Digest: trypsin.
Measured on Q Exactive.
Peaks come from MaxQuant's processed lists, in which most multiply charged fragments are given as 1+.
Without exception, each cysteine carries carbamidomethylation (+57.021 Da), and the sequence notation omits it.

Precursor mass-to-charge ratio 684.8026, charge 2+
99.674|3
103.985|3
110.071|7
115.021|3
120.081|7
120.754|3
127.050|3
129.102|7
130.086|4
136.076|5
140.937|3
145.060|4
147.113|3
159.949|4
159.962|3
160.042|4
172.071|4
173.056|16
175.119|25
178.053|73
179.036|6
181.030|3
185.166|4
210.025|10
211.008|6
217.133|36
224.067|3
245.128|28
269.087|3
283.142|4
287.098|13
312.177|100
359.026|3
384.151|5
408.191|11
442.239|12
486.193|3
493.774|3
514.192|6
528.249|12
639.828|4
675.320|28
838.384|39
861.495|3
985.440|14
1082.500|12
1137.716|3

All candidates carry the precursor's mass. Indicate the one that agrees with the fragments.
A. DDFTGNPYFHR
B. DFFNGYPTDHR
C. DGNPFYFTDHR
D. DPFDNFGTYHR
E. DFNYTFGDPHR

C, which is DGNPFYFTDHR. Matched b and y ions stand at 2 for A, 3 for B, 10 for C, 2 for D and 2 for E.

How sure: confident, 99%
Fragment assignments:
  175.119 y1
  312.177 y2
  528.249 y4
  675.320 y5
  838.384 y6
  985.440 y7
  1082.500 y8
  173.056 b2
  287.098 b3
  384.151 b4
  269.087 b3-18
  514.192 b5-17
  145.060 a2
  172.071 GN internal
  217.133 PF-28 internal
  245.128 PF internal
  408.191 PFY internal
  110.071 imm H
  120.081 imm F
  136.076 imm Y